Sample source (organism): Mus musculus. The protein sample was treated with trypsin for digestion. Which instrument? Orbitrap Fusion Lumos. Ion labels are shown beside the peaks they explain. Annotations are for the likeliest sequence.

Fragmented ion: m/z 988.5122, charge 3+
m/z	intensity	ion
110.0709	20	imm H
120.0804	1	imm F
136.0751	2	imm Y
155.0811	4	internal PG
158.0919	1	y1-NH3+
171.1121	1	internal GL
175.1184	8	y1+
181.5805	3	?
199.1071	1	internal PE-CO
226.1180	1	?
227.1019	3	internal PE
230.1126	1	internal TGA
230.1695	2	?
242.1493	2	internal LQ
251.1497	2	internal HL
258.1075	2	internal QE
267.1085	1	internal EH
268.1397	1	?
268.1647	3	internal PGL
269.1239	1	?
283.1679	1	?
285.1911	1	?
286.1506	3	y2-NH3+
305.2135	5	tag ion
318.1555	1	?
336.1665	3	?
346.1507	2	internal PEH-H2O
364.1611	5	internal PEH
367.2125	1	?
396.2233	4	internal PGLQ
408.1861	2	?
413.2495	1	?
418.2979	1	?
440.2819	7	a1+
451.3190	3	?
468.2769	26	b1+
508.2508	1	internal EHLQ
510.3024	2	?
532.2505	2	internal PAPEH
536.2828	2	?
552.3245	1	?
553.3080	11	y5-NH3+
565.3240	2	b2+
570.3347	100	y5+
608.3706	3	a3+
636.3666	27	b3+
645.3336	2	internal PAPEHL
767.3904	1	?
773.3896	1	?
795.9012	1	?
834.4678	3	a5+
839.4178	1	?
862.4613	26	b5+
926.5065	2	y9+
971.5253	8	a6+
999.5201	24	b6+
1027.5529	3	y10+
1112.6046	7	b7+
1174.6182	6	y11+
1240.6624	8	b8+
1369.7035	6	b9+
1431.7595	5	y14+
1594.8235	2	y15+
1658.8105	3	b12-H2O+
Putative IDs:
- (+304.21)-YPAPEHLQEYGSIFTGALDPGLQR, confident, 99%
Formula: C129[13C]7H204N32[15N]2O40
Theoretical neutral mass: 2962.5150 Da
Precursor mass error: -0.1 ppm
Share of listed intensity explained: 91%
Backbone bonds with an ion: 14 of 23
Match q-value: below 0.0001
Protein: WASH complex subunit 1 (Washc1, Q8VDD8)
Protein's organism: Mus musculus
Neutral mass: 2962.515 Da
Stretches of unproven order: P4-E5, G11-I13, G16-D19, P20-Q23